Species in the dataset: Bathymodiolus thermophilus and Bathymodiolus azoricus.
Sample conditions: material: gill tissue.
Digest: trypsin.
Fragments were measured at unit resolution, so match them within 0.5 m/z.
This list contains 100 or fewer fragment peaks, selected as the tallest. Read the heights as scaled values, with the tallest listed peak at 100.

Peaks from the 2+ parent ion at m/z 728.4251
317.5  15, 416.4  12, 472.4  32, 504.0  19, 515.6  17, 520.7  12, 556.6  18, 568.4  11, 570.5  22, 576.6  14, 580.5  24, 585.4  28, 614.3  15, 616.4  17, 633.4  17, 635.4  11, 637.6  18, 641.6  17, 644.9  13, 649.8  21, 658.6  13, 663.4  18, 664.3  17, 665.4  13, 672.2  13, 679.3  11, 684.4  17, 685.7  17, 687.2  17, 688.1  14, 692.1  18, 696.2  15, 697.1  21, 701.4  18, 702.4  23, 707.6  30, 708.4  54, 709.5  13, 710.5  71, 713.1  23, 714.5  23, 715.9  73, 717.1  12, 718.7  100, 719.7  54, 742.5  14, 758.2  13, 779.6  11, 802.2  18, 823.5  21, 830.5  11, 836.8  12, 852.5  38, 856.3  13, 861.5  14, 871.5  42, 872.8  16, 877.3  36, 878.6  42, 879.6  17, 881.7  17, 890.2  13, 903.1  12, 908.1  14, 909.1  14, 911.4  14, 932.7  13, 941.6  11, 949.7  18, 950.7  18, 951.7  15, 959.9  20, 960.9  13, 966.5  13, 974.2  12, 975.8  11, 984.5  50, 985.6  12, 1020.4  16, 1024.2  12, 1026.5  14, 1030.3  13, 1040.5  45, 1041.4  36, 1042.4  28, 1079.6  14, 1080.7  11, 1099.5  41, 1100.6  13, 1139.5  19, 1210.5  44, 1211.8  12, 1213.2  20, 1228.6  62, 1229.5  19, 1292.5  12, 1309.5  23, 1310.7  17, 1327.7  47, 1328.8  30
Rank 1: KVEDIENLVVAVK [secure, 99%]
Mods: none
Molecular formula: C65H114N16O21
Precursor error: +0.8 ppm
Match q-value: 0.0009
Precursor neutral mass: 1454.836 Da
Ion assignments: 585.4 -> b5, 742.5 -> y7, 871.5 -> y8, 966.5 -> y9-H2O, 984.5 -> y9, 985.6 -> y9 isotope, 1040.5 -> b9, 1041.4 -> b9 isotope, 1099.5 -> y10, 1100.6 -> y10 isotope, 1139.5 -> b10, 1210.5 -> b11, 1228.6 -> y11, 1229.5 -> y11 isotope, 1327.7 -> y12, 1328.8 -> y12 isotope